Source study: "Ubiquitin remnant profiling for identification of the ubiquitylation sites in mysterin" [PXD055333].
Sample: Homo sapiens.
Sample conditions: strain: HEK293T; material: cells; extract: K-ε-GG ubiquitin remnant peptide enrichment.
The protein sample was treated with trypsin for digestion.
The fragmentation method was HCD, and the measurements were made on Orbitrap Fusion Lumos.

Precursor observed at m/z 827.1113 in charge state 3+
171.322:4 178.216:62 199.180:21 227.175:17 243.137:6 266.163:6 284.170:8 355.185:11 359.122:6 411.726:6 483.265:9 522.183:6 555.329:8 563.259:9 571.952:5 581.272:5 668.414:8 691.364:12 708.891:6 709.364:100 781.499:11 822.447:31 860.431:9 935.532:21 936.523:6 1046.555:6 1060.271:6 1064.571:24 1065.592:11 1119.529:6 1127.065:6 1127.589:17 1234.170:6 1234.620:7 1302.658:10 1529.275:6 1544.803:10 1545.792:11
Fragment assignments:
m/z 284.170: y2
m/z 483.265: y4
m/z 709.364: y6
m/z 355.185: y6^2
m/z 822.447: y7
m/z 411.726: y7^2
m/z 935.532: y8
m/z 1064.571: y9
m/z 1127.065: y19^2
m/z 227.175: b2
m/z 668.414: b5
m/z 781.499: b6
m/z 1302.658: b11
m/z 1544.803: b13
m/z 266.163: y2-H2O
m/z 691.364: y6-H2O
m/z 1046.555: y9-H2O
m/z 199.180: a2
m/z 359.122: int(GADD)
m/z 563.259: int(PEAQH)
Top candidate: IIAQK[GG]IYGADDIELLPEAQHK, 99%
Modifications: a diglycine remnant of ubiquitin on K5
Molecular formula: C111H179N29O35
Calculated mass: 2478.3118 Da
Precursor error: +0.1 ppm
Bonds covered: 10 of 20
Stretches of unproven order: A3-K5, Y7-D11, P16-E17, A18-Q19, H20-K21